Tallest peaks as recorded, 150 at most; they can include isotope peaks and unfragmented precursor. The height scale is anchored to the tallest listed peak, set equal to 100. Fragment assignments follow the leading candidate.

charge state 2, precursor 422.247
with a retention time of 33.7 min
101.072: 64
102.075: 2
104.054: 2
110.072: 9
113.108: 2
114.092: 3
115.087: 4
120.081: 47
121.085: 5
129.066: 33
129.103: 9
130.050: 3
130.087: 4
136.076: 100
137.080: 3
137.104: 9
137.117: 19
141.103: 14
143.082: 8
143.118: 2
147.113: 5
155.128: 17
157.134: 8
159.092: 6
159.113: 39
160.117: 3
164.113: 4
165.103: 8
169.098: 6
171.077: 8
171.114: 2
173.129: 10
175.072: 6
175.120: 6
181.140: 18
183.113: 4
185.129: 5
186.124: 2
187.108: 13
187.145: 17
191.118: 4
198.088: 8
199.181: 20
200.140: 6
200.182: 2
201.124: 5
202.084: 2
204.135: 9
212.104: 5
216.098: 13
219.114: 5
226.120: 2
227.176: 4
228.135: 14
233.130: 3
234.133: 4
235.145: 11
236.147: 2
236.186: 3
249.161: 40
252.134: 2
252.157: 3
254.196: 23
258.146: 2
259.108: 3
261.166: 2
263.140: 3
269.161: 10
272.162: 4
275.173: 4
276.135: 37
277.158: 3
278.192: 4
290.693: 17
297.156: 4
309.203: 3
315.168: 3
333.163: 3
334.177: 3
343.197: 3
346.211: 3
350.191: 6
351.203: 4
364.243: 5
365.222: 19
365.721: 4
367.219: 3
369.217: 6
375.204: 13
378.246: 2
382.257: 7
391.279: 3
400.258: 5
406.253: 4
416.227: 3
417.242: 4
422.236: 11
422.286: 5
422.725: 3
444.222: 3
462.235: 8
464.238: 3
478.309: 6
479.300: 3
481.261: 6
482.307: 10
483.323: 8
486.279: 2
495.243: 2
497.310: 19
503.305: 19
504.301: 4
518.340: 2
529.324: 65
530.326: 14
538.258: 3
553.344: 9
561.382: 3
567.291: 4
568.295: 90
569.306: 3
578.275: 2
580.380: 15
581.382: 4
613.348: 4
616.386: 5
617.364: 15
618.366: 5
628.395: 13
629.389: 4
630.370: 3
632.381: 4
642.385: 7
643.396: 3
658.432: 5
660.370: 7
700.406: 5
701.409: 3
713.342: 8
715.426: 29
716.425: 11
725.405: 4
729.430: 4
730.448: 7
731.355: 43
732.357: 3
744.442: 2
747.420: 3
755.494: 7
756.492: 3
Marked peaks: 155.128 (y1), 254.196 (y2), 382.257 (y3), 529.324 (y4), 628.395 (y5), 715.426 (y6), 129.066 (b2), 216.098 (b3), 315.168 (b4), 462.235 (b5), 137.117 (y1-H2O), 236.186 (y2-H2O), 364.243 (y3-H2O), 198.088 (b3-H2O), 297.156 (b4-H2O), 444.222 (b5-H2O), 101.072 (a2), 258.146 (int. ASV), 334.177 (int. SVF), 375.204 (int. VFQ), 120.081 (imm F), 102.075 (a2 M+1), 121.085 (imm F M+1), 530.326 (y4 M+1), 716.425 (y6 M+1)
Proposed peptide: GASVFQVK(+8.01), probability 99%
Mods: a heavy SILAC label on K8
Share of listed intensity explained: 28%
Bonds covered: 6 of 7
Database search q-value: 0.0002
Protein: m-AAA protease-interacting protein 1, mitochondrial (MAIP1, Q8WWC4)
Residues: 242-249
Taxon: Homo sapiens
Precursor neutral mass: 842.479 Da
Residues whose order the peaks leave open: G1-A2

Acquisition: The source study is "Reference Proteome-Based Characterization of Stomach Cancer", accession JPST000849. Taxonomy: Homo sapiens. Experimental condition: strain: SNU-16; material: cells; health: stomach cancer; fraction: fraction 6. Enzymatic digestion was performed using trypsin. MS instrument: Q Exactive | fragmentation: HCD.